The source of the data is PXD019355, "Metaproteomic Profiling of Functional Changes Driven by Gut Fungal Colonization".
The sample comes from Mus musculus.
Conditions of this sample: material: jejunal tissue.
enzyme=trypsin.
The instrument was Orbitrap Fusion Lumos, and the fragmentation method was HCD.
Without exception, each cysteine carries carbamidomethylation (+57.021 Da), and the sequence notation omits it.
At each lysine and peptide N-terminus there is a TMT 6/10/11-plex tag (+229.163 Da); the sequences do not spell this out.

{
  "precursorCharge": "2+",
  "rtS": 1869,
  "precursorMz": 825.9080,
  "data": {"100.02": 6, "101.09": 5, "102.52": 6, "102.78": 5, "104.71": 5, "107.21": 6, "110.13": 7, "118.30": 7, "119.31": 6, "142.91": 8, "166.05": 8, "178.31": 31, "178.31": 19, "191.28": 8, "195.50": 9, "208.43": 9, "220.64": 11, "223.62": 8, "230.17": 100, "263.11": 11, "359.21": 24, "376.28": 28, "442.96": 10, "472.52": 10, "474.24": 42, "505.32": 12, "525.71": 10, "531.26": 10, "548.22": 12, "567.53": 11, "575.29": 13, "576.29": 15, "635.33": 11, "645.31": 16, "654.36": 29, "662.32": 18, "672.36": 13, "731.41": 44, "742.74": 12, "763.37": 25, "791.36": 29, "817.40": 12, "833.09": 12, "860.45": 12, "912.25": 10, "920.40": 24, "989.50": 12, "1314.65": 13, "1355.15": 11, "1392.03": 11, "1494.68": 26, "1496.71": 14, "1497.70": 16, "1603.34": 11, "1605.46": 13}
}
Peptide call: EDTSEEPEEK
Confidence in the match: 0.99
Other possibilities: n/a
PTMs: only the fixed ones | Formula: C63[13C]8H113N13[15N]2O29 | Calculated monoisotopic mass: 1649.8038 Da | Mass error: -1.4 ppm | Cleavages seen: 8 of 9 | Neutral mass: 1649.801 Da | Order not fixed by the main ion series: P7-E8
Labelled peaks: 376.28 y1+; 505.32 y2+; 731.41 y4+; 860.45 y5+; 989.50 y6+; 359.21 b1+; 474.24 b2+; 575.29 b3+; 662.32 b4+; 791.36 b5+; 920.40 b6+; 763.37 a5+; 817.40 parent-NH3++; 230.17 tag ion